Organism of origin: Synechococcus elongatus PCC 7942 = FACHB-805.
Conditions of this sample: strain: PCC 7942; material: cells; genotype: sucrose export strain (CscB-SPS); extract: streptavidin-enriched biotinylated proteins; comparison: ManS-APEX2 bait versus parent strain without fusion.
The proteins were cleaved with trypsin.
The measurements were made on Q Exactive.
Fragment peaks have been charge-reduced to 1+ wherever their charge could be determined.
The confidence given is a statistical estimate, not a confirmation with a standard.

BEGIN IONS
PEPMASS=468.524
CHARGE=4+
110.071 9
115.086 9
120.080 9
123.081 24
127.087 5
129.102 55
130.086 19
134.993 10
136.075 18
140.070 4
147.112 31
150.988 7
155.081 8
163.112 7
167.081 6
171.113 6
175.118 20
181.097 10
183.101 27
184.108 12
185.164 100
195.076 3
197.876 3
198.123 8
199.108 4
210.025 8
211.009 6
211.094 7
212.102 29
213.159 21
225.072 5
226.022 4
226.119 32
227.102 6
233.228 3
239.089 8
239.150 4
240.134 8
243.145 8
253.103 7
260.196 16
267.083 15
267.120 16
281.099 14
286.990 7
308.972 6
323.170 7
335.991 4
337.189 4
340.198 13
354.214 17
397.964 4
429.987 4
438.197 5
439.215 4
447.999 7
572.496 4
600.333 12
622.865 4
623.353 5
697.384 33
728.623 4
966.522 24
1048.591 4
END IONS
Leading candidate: VLPNKPQKPTAPGGPELK (high)
Modifications: none; Elemental formula: C85H143N23O24; Calculated mass: 1870.0676 Da; Precursor neutral mass: 1870.067 Da; Residues whose order the peaks leave open: V1-L2, P3-K8, P9-A11, G13-E16
Peaks accounted for:
185.164 → a2
129.102 → y1-H2O
697.384 → y7
226.119 → internal APG
147.112 → y1
212.102 → internal PGG
966.522 → y10
213.159 → b2
130.086 → y1-NH3
354.214 → internal KPQ
260.196 → y2
340.198 → internal PNK
600.333 → y6
438.197 → internal PGGPE
623.353 → internal PQKPTA